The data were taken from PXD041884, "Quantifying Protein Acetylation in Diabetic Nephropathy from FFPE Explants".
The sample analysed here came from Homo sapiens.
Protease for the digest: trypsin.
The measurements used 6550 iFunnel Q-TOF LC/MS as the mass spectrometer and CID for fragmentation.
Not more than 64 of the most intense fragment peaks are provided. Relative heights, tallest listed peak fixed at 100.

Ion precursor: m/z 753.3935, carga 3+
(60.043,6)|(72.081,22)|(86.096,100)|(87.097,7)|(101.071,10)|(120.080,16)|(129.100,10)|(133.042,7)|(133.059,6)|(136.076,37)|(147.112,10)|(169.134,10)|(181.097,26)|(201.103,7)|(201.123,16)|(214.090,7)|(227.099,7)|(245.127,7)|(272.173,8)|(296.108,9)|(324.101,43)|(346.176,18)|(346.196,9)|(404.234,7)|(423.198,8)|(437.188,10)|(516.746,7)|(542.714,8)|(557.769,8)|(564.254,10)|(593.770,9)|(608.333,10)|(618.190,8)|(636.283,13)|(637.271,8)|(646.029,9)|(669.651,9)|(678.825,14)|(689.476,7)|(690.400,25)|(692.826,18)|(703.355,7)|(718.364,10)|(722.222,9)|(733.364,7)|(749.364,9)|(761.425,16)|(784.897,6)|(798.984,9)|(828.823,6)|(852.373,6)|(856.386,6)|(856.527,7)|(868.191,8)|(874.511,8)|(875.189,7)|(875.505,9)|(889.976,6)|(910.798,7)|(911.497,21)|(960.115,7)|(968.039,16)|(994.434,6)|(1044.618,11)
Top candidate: YC[Carbamidomethyl]IGLNETQLGIIAPFWLK + a sodium ion in place of a proton (+21.982 Da) (site open), probability 40%
Fragment ions:
86.096 → immonium L/I
101.071 → immonium Q
120.080 → immonium F
133.042 → immonium C(cam)
136.076 → immonium Y
147.112 → y1
245.127 → internal PF
296.108 → a2
324.101 → b2
437.188 → b3
690.400 → y5
761.425 → y6
874.511 → y7
911.497 → y16++
968.039 → y17++
1044.618 → y9